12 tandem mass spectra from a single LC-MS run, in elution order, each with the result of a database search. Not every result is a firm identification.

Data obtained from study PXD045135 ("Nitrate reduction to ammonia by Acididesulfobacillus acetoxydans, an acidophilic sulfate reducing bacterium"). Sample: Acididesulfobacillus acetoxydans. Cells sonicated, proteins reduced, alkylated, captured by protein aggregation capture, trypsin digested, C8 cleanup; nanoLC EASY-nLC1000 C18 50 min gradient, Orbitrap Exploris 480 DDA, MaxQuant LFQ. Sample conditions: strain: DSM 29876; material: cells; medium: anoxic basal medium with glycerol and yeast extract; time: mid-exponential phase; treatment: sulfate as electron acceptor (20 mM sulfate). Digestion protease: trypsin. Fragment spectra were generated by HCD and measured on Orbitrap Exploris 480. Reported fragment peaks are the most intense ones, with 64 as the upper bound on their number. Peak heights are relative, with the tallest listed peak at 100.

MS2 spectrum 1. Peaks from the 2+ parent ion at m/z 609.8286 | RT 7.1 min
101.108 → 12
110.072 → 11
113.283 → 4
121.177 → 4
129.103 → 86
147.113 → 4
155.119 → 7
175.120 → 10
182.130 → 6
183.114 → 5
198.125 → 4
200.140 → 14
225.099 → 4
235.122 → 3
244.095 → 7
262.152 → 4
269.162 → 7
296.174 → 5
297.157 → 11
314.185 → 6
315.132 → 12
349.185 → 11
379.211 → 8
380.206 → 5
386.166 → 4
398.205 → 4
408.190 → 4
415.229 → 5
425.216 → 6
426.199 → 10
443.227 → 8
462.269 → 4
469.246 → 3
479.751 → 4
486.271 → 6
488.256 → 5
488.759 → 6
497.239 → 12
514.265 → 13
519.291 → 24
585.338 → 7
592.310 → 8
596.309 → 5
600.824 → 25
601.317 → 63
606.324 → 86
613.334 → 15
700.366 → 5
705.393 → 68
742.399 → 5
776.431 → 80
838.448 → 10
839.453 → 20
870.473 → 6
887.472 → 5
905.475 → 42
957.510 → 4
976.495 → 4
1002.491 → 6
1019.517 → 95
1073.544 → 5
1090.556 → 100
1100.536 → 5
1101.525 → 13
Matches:
1) KANEAVSGLSSR [99%]
Mods: none
Fragment ions:
175.120 → y1
262.152 → y2
349.185 → y3
462.269 → y4
519.291 → y5
606.324 → y6
705.393 → y7
776.431 → y8
905.475 → y9
1019.517 → y10
1090.556 → y11
200.140 → b2
314.185 → b3
443.227 → b4
514.265 → b5
613.334 → b6
700.366 → b7
870.473 → b9
957.510 → b10
380.206 → y8-NH3++
1002.491 → y10-NH3
182.130 → b2-H2O
183.114 → b2-NH3
296.174 → b3-H2O
297.157 → b3-NH3
425.216 → b4-H2O
426.199 → b4-NH3
497.239 → b5-NH3
596.309 → b6-NH3
101.108 → a1
415.229 → a4
486.271 → a5
585.338 → a6
600.824 → p-H2O++
601.317 → p-NH3++
244.095 → int(NE)
315.132 → int(ANE)
386.166 → int(ANEA)

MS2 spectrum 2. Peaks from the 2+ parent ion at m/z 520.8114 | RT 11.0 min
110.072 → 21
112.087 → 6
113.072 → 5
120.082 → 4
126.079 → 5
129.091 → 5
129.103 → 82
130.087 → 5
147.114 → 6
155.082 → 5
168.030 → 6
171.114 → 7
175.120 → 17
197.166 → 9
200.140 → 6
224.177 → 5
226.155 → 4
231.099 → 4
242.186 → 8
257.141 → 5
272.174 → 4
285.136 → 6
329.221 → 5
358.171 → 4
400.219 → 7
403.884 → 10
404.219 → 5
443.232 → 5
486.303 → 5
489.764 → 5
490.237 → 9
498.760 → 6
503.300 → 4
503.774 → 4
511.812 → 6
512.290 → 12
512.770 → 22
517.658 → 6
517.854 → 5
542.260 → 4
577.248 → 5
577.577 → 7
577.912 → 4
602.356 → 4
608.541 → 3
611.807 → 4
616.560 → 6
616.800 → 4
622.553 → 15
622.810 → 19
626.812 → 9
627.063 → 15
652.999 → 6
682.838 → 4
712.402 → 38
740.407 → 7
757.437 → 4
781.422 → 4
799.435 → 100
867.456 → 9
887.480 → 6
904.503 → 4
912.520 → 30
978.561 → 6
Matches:
1) KISPETLPR [99%]
Mods: none
Fragment ions:
175.120 → y1
272.174 → y2
486.303 → y4
712.402 → y6
799.435 → y7
400.219 → y7++
912.520 → y8
242.186 → b2
329.221 → b3
781.422 → y7-H2O
224.177 → b2-H2O
112.087 → R-NH3 immonium

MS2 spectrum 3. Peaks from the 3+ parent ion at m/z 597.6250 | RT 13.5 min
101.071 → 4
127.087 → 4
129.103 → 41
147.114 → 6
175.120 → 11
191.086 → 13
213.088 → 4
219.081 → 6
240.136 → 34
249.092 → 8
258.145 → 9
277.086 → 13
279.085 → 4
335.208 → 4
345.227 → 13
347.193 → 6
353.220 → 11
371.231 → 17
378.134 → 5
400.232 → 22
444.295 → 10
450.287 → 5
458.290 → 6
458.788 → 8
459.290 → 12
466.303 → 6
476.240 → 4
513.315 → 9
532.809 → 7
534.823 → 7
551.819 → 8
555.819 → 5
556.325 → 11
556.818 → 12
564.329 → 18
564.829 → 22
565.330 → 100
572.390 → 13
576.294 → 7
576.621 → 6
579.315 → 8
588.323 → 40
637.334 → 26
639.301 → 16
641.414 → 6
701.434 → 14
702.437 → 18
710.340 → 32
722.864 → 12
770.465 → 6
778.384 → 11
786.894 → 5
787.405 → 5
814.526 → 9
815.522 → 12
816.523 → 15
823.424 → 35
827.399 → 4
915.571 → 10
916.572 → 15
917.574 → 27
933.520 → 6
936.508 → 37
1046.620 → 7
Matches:
1) M[+15.9949]AQGNPNEYEKLPGAR [90%]
Mods: oxidation on M1
Fragment ions:
175.120 → y1
400.232 → y4
513.315 → y5
641.414 → y6
770.465 → y7
933.520 → y8
637.334 → y11++
722.864 → y13++
786.894 → y14++
219.081 → b2
778.384 → y14-NH3++
191.086 → a2
576.294 → p-CH4SO+++
101.071 → Q immonium

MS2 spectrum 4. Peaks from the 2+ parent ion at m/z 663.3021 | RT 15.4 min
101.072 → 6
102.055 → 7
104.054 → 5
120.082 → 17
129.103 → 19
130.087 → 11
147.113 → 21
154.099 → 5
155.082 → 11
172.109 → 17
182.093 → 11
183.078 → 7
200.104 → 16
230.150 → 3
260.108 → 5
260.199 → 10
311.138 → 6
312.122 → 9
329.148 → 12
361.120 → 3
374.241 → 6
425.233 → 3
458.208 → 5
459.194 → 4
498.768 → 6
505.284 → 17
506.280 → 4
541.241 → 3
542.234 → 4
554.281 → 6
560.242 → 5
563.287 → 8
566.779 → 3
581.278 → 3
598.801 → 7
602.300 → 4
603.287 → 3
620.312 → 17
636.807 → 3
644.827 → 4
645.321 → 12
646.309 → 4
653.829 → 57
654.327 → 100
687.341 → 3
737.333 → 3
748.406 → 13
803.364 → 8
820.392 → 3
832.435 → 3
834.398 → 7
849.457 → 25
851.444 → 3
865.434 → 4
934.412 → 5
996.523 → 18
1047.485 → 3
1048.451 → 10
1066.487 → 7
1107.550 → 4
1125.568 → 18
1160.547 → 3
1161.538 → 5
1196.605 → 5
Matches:
1) MQMTPMDMRGK [90%]
Mods: none
Fragment ions:
147.113 → y1
834.398 → y7
1066.487 → y9
260.108 → b2
129.103 → y1-H2O
130.087 → y1-NH3
101.072 → Q immonium
104.054 → M immonium
Another precursor seems to contribute: QAEFTKDMNLK/2 at m/z 662.84, with b2 200.104, y2 260.199, b3 329.148, y3 374.241, y4 505.284, y5 620.312, y6 748.406, b7 820.392, y7 849.457, y8 996.523, y9 1125.568, y10 1196.605

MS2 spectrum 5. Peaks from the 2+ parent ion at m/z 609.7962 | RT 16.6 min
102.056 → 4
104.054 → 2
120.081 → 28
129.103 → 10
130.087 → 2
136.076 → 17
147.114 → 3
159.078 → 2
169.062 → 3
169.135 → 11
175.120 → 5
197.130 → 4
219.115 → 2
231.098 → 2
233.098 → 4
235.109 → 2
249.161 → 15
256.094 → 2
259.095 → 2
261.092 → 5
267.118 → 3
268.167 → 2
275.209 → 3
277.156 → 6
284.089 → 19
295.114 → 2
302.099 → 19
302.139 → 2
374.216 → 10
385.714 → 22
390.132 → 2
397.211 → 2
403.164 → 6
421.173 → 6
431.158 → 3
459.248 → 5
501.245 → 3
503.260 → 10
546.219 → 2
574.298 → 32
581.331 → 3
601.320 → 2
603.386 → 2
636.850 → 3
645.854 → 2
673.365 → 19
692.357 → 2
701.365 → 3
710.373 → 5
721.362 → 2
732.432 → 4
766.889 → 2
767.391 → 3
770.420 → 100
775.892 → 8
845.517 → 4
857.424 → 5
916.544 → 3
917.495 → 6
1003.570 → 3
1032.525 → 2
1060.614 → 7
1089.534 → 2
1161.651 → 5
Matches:
1) EGDFPVAEGAAR [99%]
Mods: none
Fragment ions:
175.120 → y1
374.216 → y4
503.260 → y5
574.298 → y6
673.365 → y7
770.420 → y8
385.714 → y8++
917.495 → y9
459.248 → y9++
1032.525 → y10
1089.534 → y11
302.099 → b3
546.219 → b5
169.062 → b2-H2O
284.089 → b3-H2O
431.158 → b4-H2O
102.056 → a1
159.078 → a2
169.135 → int(PV-CO)
197.130 → int(PV)
268.167 → int(PVA)
397.211 → int(PVAE)
120.081 → F immonium
Another precursor seems to contribute: IYMEETGSALEEAKKK/3 at m/z 609.65, with y1 147.114, y2 275.209, b2 277.156, y5 603.386, y6 732.432, y7 845.517, y11 1161.651

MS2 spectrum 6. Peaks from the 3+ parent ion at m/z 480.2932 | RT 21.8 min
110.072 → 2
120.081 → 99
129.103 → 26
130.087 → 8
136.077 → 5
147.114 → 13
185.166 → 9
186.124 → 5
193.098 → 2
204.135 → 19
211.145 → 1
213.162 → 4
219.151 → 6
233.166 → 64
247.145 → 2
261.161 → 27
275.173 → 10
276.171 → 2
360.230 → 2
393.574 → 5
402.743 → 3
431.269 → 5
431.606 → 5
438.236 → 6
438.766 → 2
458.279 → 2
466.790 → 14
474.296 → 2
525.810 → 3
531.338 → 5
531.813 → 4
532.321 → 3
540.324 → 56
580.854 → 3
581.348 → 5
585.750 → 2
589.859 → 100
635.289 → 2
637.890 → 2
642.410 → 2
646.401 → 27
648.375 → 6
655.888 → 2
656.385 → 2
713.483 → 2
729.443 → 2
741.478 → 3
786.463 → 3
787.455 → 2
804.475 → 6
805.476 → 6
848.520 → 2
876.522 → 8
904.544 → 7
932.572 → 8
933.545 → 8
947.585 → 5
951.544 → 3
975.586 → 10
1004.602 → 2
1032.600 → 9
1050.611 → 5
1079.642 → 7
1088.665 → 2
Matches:
1) FLVFKRPIYAGK [99%]
Mods: none
Fragment ions:
147.114 → y1
204.135 → y2
275.173 → y3
438.236 → y4
648.375 → y6
804.475 → y7
402.743 → y7++
932.572 → y8
466.790 → y8++
1079.642 → y9
540.324 → y9++
589.859 → y10++
393.574 → y10+++
646.401 → y11++
431.269 → y11+++
261.161 → b2
360.230 → b3
129.103 → y1-H2O
130.087 → y1-NH3
186.124 → y2-H2O
787.455 → y7-NH3
458.279 → y8-NH3++
531.813 → y9-NH3++
581.348 → y10-NH3++
637.890 → y11-NH3++
233.166 → a2
185.166 → int(LV-CO)
211.145 → int(PI)
213.162 → int(LV)
219.151 → int(VF-CO)
247.145 → int(VF)
276.171 → int(FK)
120.081 → F immonium
136.077 → Y immonium
431.606 → y11+++ iso1
805.476 → y7 iso1

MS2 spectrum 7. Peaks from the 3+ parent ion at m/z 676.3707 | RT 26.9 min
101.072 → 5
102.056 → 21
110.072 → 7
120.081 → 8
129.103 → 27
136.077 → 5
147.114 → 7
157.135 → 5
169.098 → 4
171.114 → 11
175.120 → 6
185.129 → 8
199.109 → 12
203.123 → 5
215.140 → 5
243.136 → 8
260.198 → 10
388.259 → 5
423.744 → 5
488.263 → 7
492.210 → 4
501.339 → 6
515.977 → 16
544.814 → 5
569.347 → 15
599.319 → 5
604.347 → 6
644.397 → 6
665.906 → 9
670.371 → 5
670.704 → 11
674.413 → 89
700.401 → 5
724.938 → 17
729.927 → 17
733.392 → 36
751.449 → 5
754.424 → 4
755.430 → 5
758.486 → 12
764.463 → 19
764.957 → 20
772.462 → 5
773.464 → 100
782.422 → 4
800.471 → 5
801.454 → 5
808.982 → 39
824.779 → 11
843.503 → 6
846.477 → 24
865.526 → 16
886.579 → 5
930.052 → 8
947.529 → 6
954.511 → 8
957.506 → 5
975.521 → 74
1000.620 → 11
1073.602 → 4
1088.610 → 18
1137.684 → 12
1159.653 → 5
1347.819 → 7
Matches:
1) QRIINEAETEAQKIVER [90%]
Mods: none
Fragment ions:
175.120 → y1
644.397 → y5
772.462 → y6
843.503 → y7
1073.602 → y9
754.424 → b6
954.511 → b8
755.430 → y6-NH3
101.072 → a1
670.371 → p-H2O+++
670.704 → p-NH3+++
102.056 → E immonium
Another precursor seems to contribute: KIFSQELEIAPTPLHNKGTVLQLK/4 at m/z 676.89, with y1 147.114, y2 260.198, y3 388.259, y4 501.339, b5 604.347, b6 733.392, b7 846.477, y8 886.579, b8 975.521, y9 1000.620, b9 1088.610, y10 1137.684, y12 1347.819

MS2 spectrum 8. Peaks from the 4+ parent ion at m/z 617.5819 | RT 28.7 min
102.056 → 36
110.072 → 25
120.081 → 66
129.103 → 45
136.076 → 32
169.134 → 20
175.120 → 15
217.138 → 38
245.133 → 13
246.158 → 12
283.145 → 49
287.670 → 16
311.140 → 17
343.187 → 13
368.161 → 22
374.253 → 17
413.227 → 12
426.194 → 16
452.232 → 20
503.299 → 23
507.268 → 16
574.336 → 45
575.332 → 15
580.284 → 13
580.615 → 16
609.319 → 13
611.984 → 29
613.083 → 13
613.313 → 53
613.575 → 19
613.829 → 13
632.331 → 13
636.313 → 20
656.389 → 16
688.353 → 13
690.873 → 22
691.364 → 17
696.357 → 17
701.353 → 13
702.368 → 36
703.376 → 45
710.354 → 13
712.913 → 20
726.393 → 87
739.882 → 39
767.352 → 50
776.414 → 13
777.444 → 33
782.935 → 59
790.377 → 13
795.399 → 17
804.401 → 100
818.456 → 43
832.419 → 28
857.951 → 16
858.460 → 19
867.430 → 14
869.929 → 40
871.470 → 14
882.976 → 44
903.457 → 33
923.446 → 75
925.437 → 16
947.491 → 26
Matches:
1) RANAAEIEQLRQAIAEEAEKAR [99%]
Mods: none
Fragment ions:
175.120 → y1
246.158 → y2
374.253 → y3
503.299 → y4
574.336 → y5
287.670 → y5++
703.376 → y6
832.419 → y7
903.457 → y8
452.232 → y8++
871.470 → y15++
413.227 → b4
613.313 → b6
726.393 → b7
690.873 → b12++
782.935 → b14++
818.456 → b15++
882.976 → b16++
947.491 → b17++
343.187 → y6-H2O++
613.083 → p-H2O++++
102.056 → E immonium
Another precursor seems to contribute: FYGVMEGQFR/2 at m/z 617.29, with b2 311.140, b3 368.161, y4 507.268, y5 636.313, y6 767.352, y8 923.446

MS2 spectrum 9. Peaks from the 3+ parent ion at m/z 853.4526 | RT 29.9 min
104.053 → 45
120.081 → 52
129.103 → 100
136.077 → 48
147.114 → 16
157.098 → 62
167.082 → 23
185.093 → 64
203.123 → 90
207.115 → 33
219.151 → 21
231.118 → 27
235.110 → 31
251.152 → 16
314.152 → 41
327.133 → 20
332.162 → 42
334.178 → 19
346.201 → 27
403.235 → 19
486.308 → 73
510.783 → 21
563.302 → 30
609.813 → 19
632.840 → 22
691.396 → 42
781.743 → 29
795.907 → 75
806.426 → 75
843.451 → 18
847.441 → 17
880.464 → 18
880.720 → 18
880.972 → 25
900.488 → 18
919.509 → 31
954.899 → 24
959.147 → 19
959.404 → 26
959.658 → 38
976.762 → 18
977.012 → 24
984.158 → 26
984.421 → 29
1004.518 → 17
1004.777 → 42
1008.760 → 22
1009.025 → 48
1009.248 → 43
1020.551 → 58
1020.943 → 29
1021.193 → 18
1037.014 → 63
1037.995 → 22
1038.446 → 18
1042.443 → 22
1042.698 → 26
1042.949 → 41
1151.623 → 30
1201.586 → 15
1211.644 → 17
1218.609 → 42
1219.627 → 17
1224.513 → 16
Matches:
1) SKGDEDKLSNALTRLAEEDPTIR [60%]
Fragment ions:
486.308 → y4
843.451 → y15++
1037.014 → b19++
806.426 → b15-NH3++
847.441 → p-H2O+++

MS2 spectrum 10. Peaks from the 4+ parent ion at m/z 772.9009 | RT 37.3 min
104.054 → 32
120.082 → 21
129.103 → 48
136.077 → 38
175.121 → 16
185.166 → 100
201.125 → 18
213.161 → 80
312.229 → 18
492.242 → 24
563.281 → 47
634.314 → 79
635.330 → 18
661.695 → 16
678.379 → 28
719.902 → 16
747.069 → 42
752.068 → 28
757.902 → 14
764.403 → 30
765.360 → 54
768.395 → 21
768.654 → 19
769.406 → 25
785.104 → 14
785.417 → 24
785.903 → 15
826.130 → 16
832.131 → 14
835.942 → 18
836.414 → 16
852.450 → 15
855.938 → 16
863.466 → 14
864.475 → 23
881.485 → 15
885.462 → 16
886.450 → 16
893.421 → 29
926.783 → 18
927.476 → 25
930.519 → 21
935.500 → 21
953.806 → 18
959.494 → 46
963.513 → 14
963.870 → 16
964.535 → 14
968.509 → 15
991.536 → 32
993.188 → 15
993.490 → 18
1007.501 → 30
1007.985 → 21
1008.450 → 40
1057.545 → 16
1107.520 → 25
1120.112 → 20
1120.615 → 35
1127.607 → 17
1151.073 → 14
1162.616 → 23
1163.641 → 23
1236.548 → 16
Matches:
1) IVVAYDKTGKPITTHDLEVDGAMAAWMR [90%]
Mods: none
Fragment ions:
175.121 → y1
492.242 → y3
563.281 → y4
634.314 → y5
765.360 → y6
893.421 → y8
1008.450 → y9
1107.520 → y10
1236.548 → y11
1007.501 → y18++
959.494 → y26+++
213.161 → b2
312.229 → b3
991.536 → b18++
1162.616 → b22++
185.166 → a2
768.395 → p-H2O++++
768.654 → p-NH3++++
104.054 → M immonium
136.077 → Y immonium

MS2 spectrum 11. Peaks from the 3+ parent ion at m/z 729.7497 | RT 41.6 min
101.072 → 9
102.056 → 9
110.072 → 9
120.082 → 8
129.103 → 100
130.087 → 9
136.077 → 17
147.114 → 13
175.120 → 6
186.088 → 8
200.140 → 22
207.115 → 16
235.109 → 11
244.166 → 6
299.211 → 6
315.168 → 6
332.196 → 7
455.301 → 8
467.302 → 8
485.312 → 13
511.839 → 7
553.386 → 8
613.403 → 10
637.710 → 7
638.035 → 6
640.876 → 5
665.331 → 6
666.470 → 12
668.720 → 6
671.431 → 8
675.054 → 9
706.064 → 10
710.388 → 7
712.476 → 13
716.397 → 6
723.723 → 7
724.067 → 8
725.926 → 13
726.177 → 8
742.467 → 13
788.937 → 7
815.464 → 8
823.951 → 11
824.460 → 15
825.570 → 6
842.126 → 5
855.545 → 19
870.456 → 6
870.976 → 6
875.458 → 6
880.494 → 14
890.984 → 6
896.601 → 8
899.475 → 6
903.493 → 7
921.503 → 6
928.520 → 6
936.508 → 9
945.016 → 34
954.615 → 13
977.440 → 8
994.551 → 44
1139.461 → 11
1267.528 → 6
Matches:
1) AKVELNLLDRLKEAFDQGK [90%]
Mods: none
Fragment ions:
147.114 → y1
332.196 → y3
665.331 → y6
710.388 → y12++
823.951 → y14++
880.494 → y15++
945.016 → y16++
994.551 → y17++
706.064 → y18+++
200.140 → b2
299.211 → b3
928.520 → b16++
129.103 → y1-H2O
130.087 → y1-NH3
315.168 → y3-NH3
936.508 → y16-NH3++
724.067 → p-NH3+++
101.072 → Q immonium
102.056 → E immonium
120.082 → F immonium
824.460 → y14++ iso1

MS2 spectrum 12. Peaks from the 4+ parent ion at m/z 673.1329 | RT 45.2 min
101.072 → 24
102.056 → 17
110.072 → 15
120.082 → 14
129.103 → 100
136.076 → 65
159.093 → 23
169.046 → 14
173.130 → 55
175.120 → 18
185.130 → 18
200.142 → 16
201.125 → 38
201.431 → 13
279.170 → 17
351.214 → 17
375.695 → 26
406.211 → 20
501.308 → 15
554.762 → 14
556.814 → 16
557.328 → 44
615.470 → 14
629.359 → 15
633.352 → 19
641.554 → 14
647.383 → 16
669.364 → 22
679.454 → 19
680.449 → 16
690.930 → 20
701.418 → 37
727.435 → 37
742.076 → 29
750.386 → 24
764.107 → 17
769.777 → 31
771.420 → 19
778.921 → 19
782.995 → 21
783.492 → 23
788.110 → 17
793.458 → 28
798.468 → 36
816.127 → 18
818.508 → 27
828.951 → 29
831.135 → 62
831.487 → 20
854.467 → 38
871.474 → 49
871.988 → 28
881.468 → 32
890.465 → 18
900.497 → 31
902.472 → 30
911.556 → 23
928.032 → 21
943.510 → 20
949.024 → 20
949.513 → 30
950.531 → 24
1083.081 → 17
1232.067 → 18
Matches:
1) AKAYQNYSQAAILDKLLAGLPELAK [90%]
Mods: none
Fragment ions:
557.328 → y5
279.170 → y5++
727.435 → y7
798.468 → y8
911.556 → y9
690.930 → y13++
782.995 → y15++
818.508 → y16++
200.142 → b2
129.103 → y1-H2O
201.125 → y2-NH3
554.762 → b10-NH3++
881.468 → b16-NH3++
101.072 → Q immonium
102.056 → E immonium
136.076 → Y immonium
783.492 → y15++ iso1